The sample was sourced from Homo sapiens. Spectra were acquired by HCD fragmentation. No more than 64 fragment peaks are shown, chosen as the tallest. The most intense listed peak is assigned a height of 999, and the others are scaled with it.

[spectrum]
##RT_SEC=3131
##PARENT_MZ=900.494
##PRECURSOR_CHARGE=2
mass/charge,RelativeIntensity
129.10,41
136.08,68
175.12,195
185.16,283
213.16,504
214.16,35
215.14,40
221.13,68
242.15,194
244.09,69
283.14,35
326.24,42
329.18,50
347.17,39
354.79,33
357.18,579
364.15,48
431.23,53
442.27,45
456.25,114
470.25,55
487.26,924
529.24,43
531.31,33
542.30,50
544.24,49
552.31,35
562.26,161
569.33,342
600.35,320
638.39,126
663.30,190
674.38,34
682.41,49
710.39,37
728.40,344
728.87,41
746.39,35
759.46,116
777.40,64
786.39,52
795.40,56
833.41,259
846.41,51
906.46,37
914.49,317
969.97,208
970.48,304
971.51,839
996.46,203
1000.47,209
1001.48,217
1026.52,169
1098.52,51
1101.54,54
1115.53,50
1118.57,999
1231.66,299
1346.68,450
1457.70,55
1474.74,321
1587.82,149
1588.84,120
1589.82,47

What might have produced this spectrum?
* IVIQDIFGWQLPNTR (high, 99%)

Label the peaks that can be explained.
y1: 175.12
a2: 185.16
b2: 213.16
b2 13C: 214.16
IQ internal: 242.15
QD internal: 244.09
b3: 326.24
IQD internal: 357.18
VIQD internal: 456.25
y4: 487.26
b5-NH3: 552.31
b5: 569.33
y5: 600.35
b6: 682.41
y6: 728.40
y12-H2O++: 728.87
y7: 914.49
y8: 971.51
y9-NH3: 1101.54
y9: 1118.57
y10: 1231.66
y11: 1346.68
y12: 1474.74
y13: 1587.82